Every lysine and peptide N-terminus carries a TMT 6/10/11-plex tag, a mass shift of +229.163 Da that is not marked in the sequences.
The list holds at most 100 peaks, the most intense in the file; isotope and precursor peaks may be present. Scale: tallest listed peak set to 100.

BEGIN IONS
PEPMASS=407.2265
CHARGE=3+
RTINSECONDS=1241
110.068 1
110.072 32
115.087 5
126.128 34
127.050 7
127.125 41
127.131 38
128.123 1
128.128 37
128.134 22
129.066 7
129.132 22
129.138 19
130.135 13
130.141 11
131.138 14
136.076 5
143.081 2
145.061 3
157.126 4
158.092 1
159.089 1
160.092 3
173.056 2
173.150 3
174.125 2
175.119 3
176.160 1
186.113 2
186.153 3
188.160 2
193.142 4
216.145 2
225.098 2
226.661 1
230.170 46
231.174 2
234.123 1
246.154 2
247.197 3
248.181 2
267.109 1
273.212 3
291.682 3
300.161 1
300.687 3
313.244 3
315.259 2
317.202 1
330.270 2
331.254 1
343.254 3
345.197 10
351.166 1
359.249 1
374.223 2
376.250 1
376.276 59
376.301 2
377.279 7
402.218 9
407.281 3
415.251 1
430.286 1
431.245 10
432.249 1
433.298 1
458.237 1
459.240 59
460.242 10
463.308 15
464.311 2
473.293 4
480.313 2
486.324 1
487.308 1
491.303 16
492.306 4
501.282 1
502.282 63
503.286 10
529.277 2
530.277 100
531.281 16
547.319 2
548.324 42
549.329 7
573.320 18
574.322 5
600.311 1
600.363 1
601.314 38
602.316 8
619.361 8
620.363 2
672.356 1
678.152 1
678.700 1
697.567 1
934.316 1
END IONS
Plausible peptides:
1. DGGAAAGDK, 99%
Modified residues: only the fixed ones | Bonds covered: 8 of 8 | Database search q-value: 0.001 | Neutral mass: 1218.658 Da
Labelled peaks: 115.087: internal AA-CO | 126.128: reporter | 127.125: reporter | 127.131: reporter | 128.123: reporter | 128.128: reporter | 128.134: reporter | 129.066: internal GA | 129.132: reporter | 129.138: reporter | 130.135: reporter | 130.141: reporter | 131.138: reporter | 143.081: internal AA | 145.061: internal GD-CO | 173.056: internal GD | 230.170: tag ion | 231.174: tag ion isotope | 246.154: y2++ | 317.202: a1 | 345.197: b1 | 359.249: y1-NH3 | 374.223: a2 | 376.276: y1 | 377.279: y1 isotope | 402.218: b2 | 431.245: a3 | 432.249: a3 isotope | 459.240: b3 | 460.242: b3 isotope | 473.293: y2-H2O | 491.303: y2 | 492.306: y2 isotope | 502.282: a4 | 503.286: a4 isotope | 530.277: b4 | 531.281: b4 isotope | 548.324: y3 | 549.329: y3 isotope | 573.320: a5 | 574.322: a5 isotope | 601.314: b5 | 602.316: b5 isotope | 619.361: y4 | 620.363: y4 isotope | 672.356: b6

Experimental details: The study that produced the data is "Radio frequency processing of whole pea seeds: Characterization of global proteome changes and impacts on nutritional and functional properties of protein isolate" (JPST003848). The sample was sourced from Lathyrus oleraceus subsp. oleraceus. Sample conditions: material: seed protein isolate. The digestion used trypsin. MS instrument: Q Exactive | fragmentation: HCD.